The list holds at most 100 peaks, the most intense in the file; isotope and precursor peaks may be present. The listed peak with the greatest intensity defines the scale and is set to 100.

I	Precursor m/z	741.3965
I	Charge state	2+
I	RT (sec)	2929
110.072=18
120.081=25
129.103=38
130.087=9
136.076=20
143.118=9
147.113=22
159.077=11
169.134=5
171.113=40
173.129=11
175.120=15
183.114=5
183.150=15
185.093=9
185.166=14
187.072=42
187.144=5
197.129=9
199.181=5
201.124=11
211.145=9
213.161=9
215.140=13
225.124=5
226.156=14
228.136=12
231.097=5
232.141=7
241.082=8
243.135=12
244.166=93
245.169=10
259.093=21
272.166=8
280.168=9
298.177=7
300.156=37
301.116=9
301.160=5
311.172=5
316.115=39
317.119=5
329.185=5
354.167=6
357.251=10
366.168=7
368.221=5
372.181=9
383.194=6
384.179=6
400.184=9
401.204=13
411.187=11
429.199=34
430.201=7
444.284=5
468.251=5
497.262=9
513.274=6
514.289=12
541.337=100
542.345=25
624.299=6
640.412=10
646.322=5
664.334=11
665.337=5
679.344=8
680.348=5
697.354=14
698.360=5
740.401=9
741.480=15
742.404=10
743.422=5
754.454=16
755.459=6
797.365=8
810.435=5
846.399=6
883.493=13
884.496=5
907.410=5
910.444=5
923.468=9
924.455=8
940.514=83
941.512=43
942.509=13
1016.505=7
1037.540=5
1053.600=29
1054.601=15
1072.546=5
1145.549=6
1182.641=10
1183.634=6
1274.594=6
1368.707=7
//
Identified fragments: {"147.113": "y1 +K", "244.166": "y2 +P", "357.251": "y3 +L", "444.284": "y4 +S", "541.337": "y5 +P", "640.412": "y6 +V", "754.454": "y7 +N", "1368.707": "y13", "129.103": "y1-H2O", "130.087": "y1-NH3", "226.156": "y2-H2O", "280.168": "int. PSL-H2O", "298.177": "int. PSL", "300.156": "int. ELG", "311.172": "int. NVP", "354.167": "int. EEL-H2O", "372.181": "int. EEL", "400.184": "int. LGDN", "429.199": "int. EELG", "245.169": "y2 iso1", "301.160": "int. ELG iso1", "430.201": "int. EELG iso1", "542.345": "y5 iso1", "755.459": "y7 iso1"}
Assignment: LAEELGDNVPSLPK [0.99]
Modified residues: none | Molecular formula: C65H108N16O23 | Theoretical neutral mass: 1480.7773 Da | Precursor mass error: +0.8 ppm | Backbone bonds with an ion: 8 of 13 | Observed mass: 1480.778 Da | Order not fixed by the main ion series: A2-D7

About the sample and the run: Cleavage enzyme: trypsin. Spectra were acquired by HCD fragmentation.